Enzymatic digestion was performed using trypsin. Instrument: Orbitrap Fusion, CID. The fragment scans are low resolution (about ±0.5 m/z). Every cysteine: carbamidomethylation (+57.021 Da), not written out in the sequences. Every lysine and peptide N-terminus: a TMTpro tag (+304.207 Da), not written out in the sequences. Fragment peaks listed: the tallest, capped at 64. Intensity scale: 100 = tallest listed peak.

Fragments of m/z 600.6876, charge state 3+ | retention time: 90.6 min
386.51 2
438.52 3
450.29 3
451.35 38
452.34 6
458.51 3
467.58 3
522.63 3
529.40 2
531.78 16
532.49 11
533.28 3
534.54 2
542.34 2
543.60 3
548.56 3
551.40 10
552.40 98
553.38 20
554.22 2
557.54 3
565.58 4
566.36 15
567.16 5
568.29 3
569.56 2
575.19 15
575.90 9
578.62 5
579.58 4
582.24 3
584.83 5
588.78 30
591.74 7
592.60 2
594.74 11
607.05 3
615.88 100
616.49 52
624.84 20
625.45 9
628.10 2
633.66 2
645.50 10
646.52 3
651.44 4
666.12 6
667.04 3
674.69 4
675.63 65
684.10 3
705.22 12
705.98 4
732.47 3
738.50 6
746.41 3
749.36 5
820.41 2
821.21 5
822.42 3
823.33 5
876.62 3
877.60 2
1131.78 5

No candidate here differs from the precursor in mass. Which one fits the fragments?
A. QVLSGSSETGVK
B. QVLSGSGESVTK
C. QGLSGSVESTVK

B, peptide QVLSGSGESVTK.

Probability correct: 0.99
Peak assignments: 451.35 [y(1)]; 452.34 [y(1) isotope]; 531.78 [b(8)++]; 552.40 [y(2)]; 553.38 [y(2) isotope]; 566.36 [b(9)-H2O++]; 575.19 [b(9)++]; 594.74 [precursor-H2O+++]; 615.88 [b(10)-H2O++]; 624.84 [b(10)++]; 645.50 [b(3)]; 646.52 [b(3) isotope]; 651.44 [y(3)]; 675.63 [b(11)++]; 732.47 [b(4)]; 738.50 [y(4)]; 876.62 [b(6)]